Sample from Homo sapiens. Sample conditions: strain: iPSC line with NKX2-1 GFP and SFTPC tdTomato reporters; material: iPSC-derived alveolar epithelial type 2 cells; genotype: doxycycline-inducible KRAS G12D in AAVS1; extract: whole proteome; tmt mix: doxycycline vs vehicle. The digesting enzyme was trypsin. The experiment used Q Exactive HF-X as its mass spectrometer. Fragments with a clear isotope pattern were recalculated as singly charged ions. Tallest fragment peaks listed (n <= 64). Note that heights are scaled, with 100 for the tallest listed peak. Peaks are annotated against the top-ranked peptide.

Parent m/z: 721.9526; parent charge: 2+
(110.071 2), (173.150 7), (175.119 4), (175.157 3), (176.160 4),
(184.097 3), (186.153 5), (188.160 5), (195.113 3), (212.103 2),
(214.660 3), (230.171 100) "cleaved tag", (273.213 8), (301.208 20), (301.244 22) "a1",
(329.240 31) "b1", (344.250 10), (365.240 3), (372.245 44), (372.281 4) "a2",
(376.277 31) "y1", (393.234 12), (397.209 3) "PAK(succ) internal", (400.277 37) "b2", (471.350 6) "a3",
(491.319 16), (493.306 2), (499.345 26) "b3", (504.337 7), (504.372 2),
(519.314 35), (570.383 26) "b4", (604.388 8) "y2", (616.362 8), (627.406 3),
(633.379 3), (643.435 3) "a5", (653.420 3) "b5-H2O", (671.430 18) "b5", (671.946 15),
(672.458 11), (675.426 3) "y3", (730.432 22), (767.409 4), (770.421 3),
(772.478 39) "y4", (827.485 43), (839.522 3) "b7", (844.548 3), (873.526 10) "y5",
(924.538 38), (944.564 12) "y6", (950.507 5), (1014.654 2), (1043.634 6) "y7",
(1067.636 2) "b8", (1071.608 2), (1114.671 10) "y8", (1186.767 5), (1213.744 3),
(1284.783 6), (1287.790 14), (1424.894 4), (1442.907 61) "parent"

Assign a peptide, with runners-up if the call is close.
(tmt)-VAVATPAK(succ)K(tmt)
Probability: 0.90
Also possible: none

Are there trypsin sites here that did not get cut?
The peptide contains none.

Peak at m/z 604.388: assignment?
At m/z 604.388: y2, corresponding to the last 2 residues (KK), charge 1+.

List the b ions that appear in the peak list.
b1, b2, b3, b4, b5, b7 and b8.